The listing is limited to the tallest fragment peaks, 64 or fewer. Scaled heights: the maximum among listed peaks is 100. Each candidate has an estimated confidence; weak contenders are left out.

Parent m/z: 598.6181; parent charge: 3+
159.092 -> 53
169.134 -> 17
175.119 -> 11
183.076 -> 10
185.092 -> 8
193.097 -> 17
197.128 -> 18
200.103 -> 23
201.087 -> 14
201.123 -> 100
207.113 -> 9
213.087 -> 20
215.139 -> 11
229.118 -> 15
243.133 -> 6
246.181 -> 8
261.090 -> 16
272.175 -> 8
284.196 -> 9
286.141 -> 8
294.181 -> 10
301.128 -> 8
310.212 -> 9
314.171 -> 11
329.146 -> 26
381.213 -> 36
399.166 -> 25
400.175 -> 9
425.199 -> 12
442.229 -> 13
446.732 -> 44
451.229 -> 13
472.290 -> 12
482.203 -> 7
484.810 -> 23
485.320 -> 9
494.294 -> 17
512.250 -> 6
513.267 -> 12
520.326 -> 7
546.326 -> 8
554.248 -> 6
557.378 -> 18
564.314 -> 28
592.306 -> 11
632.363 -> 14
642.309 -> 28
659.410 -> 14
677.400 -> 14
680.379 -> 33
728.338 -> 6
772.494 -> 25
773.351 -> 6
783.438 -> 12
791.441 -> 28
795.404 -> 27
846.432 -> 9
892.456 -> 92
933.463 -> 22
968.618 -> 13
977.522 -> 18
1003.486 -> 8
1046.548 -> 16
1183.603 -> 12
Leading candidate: AQELAEMEPDWISFK, 0.99
Chemical formula: C81H120N18O26S | Calculated mass: 1792.8342 Da | Precursor error: -1.0 ppm | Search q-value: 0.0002 | Peptide ends: one end was not made by the enzyme
Ion assignments: 892.456 -> y_7, 159.092 -> imm(W), 446.732 -> y_7^2, 381.213 -> y_3, 680.379 -> y_5, 642.309 -> b_6, 795.404 -> y_6, 329.146 -> b_3, 399.166 -> int PDW, 200.103 -> b_2, 494.294 -> y_4, 442.229 -> b_4, 425.199 -> b_4-NH3, 513.267 -> b_5, 314.171 -> int ELA, 294.181 -> y_2, 183.076 -> b_2-NH3, 1003.486 -> y_8-H2O, 773.351 -> b_7, 512.250 -> int PDWI

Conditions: The material is from Aquifex aeolicus. Recorded for this sample: strain: VF5; material: cells; medium: SME mineral medium with thiosulfate under H2/CO2; time: late exponential phase; extract: total protein extract (5% SDS), S-Trap digestion. Proteolysis: trypsin. Note that the data were acquired on Q Exactive with HCD fragmentation.